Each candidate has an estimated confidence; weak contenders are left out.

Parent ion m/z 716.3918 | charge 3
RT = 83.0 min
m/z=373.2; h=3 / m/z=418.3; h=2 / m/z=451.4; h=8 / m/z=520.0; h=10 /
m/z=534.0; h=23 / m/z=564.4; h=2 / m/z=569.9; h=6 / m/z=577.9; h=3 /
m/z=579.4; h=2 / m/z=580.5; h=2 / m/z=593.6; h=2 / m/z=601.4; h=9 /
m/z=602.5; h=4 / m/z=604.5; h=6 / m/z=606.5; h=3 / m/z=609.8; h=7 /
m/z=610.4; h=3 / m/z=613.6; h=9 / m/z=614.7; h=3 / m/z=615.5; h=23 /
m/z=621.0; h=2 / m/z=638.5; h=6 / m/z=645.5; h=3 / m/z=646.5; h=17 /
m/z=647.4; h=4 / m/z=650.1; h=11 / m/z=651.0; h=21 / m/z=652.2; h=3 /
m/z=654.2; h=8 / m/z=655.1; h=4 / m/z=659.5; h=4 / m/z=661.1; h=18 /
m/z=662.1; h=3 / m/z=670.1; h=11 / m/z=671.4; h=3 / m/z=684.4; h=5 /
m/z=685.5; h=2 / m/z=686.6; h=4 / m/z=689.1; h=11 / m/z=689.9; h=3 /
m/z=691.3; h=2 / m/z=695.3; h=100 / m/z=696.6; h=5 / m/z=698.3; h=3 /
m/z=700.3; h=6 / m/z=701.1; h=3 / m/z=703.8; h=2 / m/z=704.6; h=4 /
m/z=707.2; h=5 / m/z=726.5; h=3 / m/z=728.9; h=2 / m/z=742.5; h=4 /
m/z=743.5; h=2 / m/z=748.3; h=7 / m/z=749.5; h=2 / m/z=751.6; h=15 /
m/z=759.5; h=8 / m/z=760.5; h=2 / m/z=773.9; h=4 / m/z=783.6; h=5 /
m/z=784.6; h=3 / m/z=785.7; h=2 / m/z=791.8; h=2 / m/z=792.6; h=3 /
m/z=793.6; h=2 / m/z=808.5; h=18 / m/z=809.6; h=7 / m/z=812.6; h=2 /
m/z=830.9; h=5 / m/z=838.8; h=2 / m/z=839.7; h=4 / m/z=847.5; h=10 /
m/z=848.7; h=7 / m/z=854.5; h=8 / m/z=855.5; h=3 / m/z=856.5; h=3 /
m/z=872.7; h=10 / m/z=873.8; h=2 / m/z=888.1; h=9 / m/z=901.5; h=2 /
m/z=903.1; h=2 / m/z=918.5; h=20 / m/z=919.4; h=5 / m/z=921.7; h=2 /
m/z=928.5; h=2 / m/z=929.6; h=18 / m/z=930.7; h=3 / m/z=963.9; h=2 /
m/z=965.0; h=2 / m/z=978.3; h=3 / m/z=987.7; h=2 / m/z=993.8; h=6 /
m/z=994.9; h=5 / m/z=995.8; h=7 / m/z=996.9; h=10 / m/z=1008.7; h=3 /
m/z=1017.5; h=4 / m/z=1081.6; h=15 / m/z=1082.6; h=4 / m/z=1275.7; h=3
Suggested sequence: (tmtpro)-ILDLLGHYAVM(ox)NNPTR
Chance of being right: 0.99
Modifications: a TMTpro tag on the N-terminus and oxidation on M11
Molecular formula: C89[13C]7H156N24[15N]2O27S
Cleavages seen: 11 of 15
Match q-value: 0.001
Peptide ends: one end was not made by the enzyme
Order not fixed by the main ion series: L2-D3, P14-R16
Annotated peaks:
* 373.2 = y3
* 418.3 = b1
* 534.0 = b7^2+ or y14-18^3+
* 601.4 = y5
* 602.5 = y5 13C
* 609.8 = y10^2+
* 615.5 = b8^2+
* 646.5 = b3
* 647.4 = b3 13C
* 651.0 = b9^2+
* 695.3 = y12^2+
* 748.3 = y6
* 749.5 = y6 13C
* 751.6 = y13^2+
* 759.5 = b4
* 760.5 = b4 13C
* 847.5 = y7
* 848.7 = y7 13C
* 872.7 = b5
* 873.8 = b5 13C
* 888.1 = b13^2+
* 918.5 = y8
* 919.4 = y8 13C
* 929.6 = b6
* 930.7 = b6 13C
* 1081.6 = y9
* 1082.6 = y9 13C
* 1275.7 = y11

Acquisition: The material is from Homo sapiens. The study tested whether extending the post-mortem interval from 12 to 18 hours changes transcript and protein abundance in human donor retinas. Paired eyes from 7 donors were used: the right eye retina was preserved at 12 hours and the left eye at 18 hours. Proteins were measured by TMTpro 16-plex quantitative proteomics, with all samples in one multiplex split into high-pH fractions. Recorded for this sample: material: retina (macular punch inferior to fovea); mixed in multiplex: post-mortem interval 12 h and 18 h, 7 donors; fraction: high pH fraction 40% acetonitrile. Enzymatic digestion was performed using trypsin. MS2 spectra: CID, acquired on Orbitrap Eclipse. Fragments were measured at unit resolution, so match them within 0.5 m/z.